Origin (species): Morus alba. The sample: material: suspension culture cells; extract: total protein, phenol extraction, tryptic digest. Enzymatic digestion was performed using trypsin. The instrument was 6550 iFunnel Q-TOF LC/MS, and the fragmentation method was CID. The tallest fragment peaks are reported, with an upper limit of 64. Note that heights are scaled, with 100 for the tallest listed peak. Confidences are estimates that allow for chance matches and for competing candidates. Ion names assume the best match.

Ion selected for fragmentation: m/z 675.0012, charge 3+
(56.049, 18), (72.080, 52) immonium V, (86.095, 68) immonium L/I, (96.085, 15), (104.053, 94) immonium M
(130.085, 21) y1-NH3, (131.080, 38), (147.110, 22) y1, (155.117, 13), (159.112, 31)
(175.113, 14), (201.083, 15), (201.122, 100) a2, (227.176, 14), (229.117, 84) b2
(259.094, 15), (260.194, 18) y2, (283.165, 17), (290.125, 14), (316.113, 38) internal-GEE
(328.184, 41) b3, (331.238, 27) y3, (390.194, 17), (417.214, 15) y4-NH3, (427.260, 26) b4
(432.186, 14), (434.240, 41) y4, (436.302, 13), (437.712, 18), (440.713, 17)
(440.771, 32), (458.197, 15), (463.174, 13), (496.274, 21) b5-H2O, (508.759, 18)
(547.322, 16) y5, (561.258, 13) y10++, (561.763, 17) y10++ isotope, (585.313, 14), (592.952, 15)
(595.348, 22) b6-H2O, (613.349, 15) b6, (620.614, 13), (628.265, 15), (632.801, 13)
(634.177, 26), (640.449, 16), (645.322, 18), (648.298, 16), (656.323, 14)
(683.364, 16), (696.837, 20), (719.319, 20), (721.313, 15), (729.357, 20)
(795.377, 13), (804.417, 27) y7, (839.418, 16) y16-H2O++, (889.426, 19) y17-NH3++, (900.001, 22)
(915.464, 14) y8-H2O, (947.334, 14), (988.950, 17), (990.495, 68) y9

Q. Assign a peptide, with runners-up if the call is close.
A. DLVVSVMSAMGEEQICALK (99%)

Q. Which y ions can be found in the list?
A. y1, y2, y3, y4, y5, y7, y9 and y10.

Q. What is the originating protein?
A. Eukaryotic translation initiation factor 5A (L484_015229, W9S2P4, Morus notabilis), residues 137 to 155; it is shared, with other genes numbering 1.

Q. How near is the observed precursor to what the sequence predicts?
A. m/z calculated: 675.0018. Resulting error: -0.9 ppm.